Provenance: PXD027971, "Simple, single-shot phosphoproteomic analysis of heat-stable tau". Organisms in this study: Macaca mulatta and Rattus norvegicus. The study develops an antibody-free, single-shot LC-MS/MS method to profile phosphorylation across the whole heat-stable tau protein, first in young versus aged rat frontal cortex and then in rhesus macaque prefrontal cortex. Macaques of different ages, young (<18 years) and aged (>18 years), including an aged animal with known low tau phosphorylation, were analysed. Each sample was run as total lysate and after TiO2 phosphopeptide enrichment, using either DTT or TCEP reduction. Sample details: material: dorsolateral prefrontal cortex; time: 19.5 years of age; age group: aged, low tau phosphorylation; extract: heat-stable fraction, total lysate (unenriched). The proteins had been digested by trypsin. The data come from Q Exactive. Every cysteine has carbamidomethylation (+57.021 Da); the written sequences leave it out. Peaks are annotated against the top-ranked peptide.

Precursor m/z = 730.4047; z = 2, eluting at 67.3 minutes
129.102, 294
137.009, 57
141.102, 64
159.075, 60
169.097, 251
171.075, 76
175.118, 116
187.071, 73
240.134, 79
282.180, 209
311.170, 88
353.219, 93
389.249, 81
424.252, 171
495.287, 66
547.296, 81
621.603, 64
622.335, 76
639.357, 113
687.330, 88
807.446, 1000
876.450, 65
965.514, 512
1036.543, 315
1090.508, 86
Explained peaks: 175.118 = y1; 639.357 = y7; 807.446 = y9; 965.514 = y11; 1036.543 = y12; 240.134 = b3; 311.170 = b4; 424.252 = b5; 495.287 = b6; 622.335 = y7-NH3; 141.102 = int AP-CO; 159.075 = int GT; 169.097 = int AP; 282.180 = int PAL; 353.219 = int APAL
Leading candidate: AAPALAGTPAPPAGAAR
How sure: probable, 90%
Alternative assignments: n/a
Modified residues: none
Chemical formula: C64H106N20O19
Error: +0.4 ppm
Explained intensity: 77%
Precursor neutral mass: 1458.795 Da